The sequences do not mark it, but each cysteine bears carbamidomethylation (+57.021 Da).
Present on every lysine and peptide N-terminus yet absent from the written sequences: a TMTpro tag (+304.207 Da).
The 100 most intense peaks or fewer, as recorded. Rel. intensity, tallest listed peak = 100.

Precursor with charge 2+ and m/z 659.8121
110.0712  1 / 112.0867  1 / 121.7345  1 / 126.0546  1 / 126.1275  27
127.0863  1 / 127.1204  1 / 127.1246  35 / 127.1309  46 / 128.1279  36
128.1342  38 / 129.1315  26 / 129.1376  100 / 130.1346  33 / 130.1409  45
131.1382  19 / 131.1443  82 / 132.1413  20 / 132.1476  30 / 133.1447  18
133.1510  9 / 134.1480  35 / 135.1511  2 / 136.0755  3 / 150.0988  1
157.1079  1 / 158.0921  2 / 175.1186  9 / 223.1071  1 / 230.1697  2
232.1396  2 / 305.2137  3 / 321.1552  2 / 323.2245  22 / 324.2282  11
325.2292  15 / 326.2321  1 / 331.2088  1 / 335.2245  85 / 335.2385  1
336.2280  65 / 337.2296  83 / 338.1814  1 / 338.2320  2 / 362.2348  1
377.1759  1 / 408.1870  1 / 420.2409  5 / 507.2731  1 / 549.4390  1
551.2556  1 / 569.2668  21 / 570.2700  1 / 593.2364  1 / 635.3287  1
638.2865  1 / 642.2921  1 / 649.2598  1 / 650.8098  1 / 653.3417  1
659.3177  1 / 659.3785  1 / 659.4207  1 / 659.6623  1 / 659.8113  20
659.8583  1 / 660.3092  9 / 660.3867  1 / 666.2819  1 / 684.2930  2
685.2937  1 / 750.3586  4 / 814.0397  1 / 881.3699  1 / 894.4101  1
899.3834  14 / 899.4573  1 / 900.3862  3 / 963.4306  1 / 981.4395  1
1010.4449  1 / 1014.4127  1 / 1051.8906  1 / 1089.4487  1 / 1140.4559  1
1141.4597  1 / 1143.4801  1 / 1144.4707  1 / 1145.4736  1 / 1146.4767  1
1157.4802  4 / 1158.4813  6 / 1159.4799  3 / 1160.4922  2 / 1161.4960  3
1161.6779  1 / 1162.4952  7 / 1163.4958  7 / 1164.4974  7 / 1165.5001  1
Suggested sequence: DSQDGSSYR
Confidence: secure, 99%
Mods: only the fixed ones
Elemental formula: C47[13C]7H84N14[15N]2O22
Error: -1.9 ppm
Intensity explained: 66%
Bonds covered: 7 of 8
Interpreted peaks: 112.0867 immonium R-NH3, 126.1275 tag reporter, 127.1204 tag reporter, 127.1246 tag reporter, 127.1309 tag reporter, 128.1279 tag reporter, 128.1342 tag reporter, 129.1315 tag reporter, 129.1376 tag reporter, 130.1346 tag reporter, 130.1409 tag reporter, 131.1382 tag reporter, 131.1443 tag reporter, 132.1413 tag reporter, 132.1476 tag reporter, 133.1447 tag reporter, 133.1510 tag reporter, 134.1480 tag reporter, 135.1511 tag reporter, 136.0755 immonium Y, 157.1079 y1-H2O, 158.0921 y1-NH3, 175.1186 y1, 305.2137 intact tag, 321.1552 y2-NH3, 338.1814 y2, 408.1870 y3-NH3, 420.2409 b1, 507.2731 b2, 551.2556 y5-H2O, 569.2668 y5, 570.2700 y5 13C, 635.3287 b3, 650.8098 precursor-H2O++, 659.8113 precursor++, 660.3092 precursor++ 13C, 666.2819 y6-H2O, 684.2930 y6, 685.2937 y6 13C, 750.3586 b4, 881.3699 y8-H2O, 894.4101 b6, 899.3834 y8, 900.3862 y8 13C, 963.4306 b7-H2O, 981.4395 b7

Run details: This sample is of Homo sapiens origin. Proteolysis was carried out with trypsin. Acquisition: HCD on Orbitrap Exploris 480.